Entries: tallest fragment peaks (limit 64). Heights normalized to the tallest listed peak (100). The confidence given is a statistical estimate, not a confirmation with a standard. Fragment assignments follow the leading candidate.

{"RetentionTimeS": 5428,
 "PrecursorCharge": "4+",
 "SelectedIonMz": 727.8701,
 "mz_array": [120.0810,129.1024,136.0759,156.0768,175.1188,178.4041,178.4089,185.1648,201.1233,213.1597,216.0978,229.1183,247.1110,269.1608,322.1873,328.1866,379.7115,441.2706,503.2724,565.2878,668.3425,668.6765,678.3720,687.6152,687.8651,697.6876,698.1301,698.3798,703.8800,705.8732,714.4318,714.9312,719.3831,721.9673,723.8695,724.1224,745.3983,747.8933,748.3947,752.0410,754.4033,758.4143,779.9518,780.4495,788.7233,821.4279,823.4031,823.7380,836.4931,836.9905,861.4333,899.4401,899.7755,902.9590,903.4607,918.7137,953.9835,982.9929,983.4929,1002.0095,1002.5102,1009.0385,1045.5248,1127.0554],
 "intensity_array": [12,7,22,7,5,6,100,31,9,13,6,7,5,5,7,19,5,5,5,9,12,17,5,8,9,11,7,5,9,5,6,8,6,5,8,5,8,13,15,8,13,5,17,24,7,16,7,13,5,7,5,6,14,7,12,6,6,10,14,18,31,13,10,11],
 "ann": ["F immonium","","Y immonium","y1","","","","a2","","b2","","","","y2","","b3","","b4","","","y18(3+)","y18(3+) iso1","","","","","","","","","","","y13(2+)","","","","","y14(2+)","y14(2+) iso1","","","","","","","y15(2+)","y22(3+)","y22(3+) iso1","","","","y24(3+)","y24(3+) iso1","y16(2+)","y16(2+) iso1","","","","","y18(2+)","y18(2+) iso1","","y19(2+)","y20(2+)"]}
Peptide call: VIDLSQYSPTYFGPEHAQVLSGHLLH
Est. probability: 90%
Alternative assignments: none close
Precursor error: -1.5 ppm
Explained intensity: 44%
Cleavages seen: 12 of 25
Specificity: one end was not made by the enzyme
Residues whose order the peaks leave open: V1-I2, S5-Q6, P9-T10, P14-L24

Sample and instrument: Sample organism: Homo sapiens. Cross-linking mass spectrometry was used to capture protein interactions within the DMXL1 complex, which relates to V-ATPase. DMXL1 tagged with mNeonGreen was affinity-purified from U2OS cells and the immune complexes were cross-linked on beads with DSSO. Proteolysis: trypsin. For these measurements the instrument was Orbitrap Fusion Lumos and fragmentation was done by HCD.